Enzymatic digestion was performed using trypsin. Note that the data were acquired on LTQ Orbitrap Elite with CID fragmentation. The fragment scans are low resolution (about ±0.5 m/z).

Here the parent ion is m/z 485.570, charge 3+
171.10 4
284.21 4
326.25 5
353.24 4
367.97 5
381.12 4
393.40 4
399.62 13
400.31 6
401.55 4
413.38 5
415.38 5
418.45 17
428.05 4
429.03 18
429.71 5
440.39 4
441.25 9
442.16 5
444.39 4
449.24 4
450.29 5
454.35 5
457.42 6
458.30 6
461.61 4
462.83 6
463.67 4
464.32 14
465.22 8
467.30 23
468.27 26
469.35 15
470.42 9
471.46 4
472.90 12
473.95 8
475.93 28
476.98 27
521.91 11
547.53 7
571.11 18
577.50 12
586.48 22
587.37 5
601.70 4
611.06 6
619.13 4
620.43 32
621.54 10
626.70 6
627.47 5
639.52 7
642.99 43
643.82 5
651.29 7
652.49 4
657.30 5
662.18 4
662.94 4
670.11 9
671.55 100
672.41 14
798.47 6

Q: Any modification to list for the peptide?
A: Yes. Modification entry: oxidation on M7.

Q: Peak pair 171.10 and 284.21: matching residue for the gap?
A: The observed gap, 113.11, agrees with the residue mass of leucine or isoleucine (L/I), 113.08.

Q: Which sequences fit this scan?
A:
#1 IGLEEDM[+15.9949]PIEHR (prob. 99%)

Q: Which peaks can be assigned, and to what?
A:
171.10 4 b2
284.21 4 b3
326.25 5 unassigned
353.24 4 unassigned
367.97 5 unassigned
381.12 4 unassigned
393.40 4 unassigned
399.62 13 y6^2
400.31 6 unassigned
401.55 4 unassigned
413.38 5 b4
415.38 5 unassigned
418.45 17 unassigned
428.05 4 unassigned
429.03 18 y10^3
429.71 5 unassigned
440.39 4 unassigned
441.25 9 y3
442.16 5 unassigned
444.39 4 unassigned
449.24 4 unassigned
450.29 5 unassigned
454.35 5 unassigned
457.42 6 unassigned
458.30 6 unassigned
461.61 4 unassigned
462.83 6 unassigned
463.67 4 unassigned
464.32 14 unassigned
465.22 8 unassigned
467.30 23 unassigned
468.27 26 unassigned
469.35 15 unassigned
470.42 9 unassigned
471.46 4 unassigned
472.90 12 unassigned
473.95 8 unassigned
475.93 28 unassigned
476.98 27 unassigned
521.91 11 y8^2
547.53 7 unassigned
571.11 18 unassigned
577.50 12 y9-18^2
586.48 22 y9^2
587.37 5 unassigned
601.70 4 unassigned
611.06 6 unassigned
619.13 4 unassigned
620.43 32 unassigned
621.54 10 unassigned
626.70 6 unassigned
627.47 5 unassigned
639.52 7 unassigned
642.99 43 y10^2
643.82 5 unassigned
651.29 7 y5
652.49 4 y5 13C
657.30 5 b6
662.18 4 unassigned
662.94 4 unassigned
670.11 9 unassigned
671.55 100 y11^2
672.41 14 unassigned
798.47 6 y6